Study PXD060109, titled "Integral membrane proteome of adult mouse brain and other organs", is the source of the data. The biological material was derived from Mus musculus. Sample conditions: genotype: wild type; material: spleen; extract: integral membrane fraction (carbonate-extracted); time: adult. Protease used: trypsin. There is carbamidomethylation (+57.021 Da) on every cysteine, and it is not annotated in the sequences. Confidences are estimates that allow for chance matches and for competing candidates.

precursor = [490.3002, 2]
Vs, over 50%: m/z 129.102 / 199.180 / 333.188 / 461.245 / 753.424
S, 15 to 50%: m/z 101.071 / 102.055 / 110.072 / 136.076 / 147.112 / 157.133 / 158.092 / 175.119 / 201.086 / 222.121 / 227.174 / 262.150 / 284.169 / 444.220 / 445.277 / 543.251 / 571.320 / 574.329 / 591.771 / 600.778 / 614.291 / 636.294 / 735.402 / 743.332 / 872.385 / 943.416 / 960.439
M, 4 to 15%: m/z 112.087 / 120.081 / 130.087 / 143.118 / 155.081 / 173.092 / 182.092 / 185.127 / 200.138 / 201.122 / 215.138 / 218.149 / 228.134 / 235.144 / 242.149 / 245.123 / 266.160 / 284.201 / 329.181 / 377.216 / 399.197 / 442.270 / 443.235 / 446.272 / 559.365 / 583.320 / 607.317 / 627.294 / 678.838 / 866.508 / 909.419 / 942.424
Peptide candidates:
#1 LIGLALDHK | 0.99
Backbone bonds with an ion: 6 of 8 | Source protein: Large neutral amino acids transporter small subunit 3 (Slc43a1, Q8BSM7) | Protein positions: 236-244
Identified fragments: 199.180 a2, 753.424 y7, 129.102 y1-H2O, 284.169 y2, 110.072 immonium H, 227.174 b2, 147.112 y1, 266.160 y2-H2O, 583.320 y5, 242.149 internal GLA, 399.197 y3, 866.508 y8, 377.216 y7²⁺, 130.087 y1-NH3
Looks chimeric with: ERQEAEEAKEALLQASR, charge 4, m/z 490.25; its peaks: 175.119 y1, 262.150 y2, 333.188 y3, 461.245 y4, 543.251 b4, 574.329 y5, 614.291 b5, 743.332 b6, 943.416 b8